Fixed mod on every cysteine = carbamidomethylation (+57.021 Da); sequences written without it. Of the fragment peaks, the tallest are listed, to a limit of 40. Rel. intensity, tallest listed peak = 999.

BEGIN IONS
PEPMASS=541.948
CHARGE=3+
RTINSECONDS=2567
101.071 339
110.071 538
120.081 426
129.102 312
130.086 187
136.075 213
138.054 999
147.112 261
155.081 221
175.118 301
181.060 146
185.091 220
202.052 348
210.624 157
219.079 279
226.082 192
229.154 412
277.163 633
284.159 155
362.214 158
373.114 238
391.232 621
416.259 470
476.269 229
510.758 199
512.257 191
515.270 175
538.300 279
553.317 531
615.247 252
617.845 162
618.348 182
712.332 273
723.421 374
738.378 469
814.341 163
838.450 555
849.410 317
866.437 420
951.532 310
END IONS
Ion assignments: 101.071: a1, 110.071: immonium H, 175.118: y1, 226.082: b2-NH3, 277.163: y5^2, 284.159: PSV internal, 362.214: y7^2, 373.114: b3-NH3, 416.259: y4, 476.269: y9^2, 553.317: y5, 617.845: y12^2, 618.348: y12^2 isotope, 723.421: y7, 838.450: y8, 951.532: y9
Matches:
  QNM[Oxidation]PSVIDGIHALGR [firm, 99%]
Elemental formula: C68H114N22O22S; Intensity explained: 42%; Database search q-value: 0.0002; Neutral mass: 1622.822 Da; Stretches of unproven order: Q1-M3, P4-V6, G9-I10, A12-G14
Likely co-fragmented peptide: AM[Oxidation]QAEFPFK, 2+, precursor 542.76. Ions: 147.112: y1, 219.079: b2, 391.232: y3, 538.300: y4, 738.378: y6, 866.437: y7

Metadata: The biological source of the sample is Actinia fragacea. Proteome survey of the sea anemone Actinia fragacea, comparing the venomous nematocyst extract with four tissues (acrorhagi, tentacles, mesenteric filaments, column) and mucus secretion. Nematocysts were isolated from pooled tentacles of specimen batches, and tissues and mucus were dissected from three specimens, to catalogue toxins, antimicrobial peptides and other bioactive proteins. Proteins were proteolysed with trypsin. MS/MS acquired on Q Exactive HF.